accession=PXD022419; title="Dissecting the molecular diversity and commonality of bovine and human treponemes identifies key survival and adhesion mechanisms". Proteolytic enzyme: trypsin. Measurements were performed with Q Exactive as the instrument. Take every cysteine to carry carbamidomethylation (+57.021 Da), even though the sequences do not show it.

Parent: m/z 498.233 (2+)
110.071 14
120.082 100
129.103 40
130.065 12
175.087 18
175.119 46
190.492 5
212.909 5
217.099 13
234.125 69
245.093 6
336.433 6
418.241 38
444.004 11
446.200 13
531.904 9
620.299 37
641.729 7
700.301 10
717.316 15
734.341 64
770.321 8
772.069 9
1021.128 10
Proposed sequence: NFNSDKDR (0.98)
PTMs: none | Chemical formula: C40H62N14O16 | Cleavages seen: 4 of 7 | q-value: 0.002 | Measured neutral mass: 994.451 Da
Assigned peaks:
110.071 14 ?
120.082 100 immonium F
129.103 40 ?
130.065 12 ?
175.087 18 ?
175.119 46 y1
190.492 5 ?
212.909 5 ?
217.099 13 ?
234.125 69 a2
245.093 6 b2-NH3
336.433 6 ?
418.241 38 y3
444.004 11 ?
446.200 13 ?
531.904 9 ?
620.299 37 y5
641.729 7 ?
700.301 10 ?
717.316 15 y6-NH3
734.341 64 y6
770.321 8 ?
772.069 9 ?
1021.128 10 ?